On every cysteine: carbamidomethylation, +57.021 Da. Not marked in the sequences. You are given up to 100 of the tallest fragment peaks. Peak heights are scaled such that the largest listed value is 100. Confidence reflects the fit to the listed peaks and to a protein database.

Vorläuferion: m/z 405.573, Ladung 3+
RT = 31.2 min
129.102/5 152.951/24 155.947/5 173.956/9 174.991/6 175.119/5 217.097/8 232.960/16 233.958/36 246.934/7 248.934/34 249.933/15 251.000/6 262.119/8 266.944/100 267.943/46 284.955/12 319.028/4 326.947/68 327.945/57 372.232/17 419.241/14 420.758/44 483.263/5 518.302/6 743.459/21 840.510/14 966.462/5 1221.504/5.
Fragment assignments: 175.12 [y1], 372.23 [y6²⁺], 419.24 [y3], 420.76 [y7²⁺], 743.46 [y6], 840.51 [y7]
Match: IFNPPKVPFR
Match confidence: 99%
Competing matches: -
Chemical formula: C60H91N15O12; Calculated mass: 1213.6972 Da; Cleavages seen: 4 of 9; Neutral mass: 1213.697 Da; Order not shown by the fragments: I1-N3, P5-V7, P8-F9

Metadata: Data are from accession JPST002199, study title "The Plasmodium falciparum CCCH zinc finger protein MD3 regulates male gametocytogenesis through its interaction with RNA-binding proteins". Sample details: organism: Plasmodium falciparum. Peptides were generated by digestion with trypsin. The data were collected using HCD fragmentation.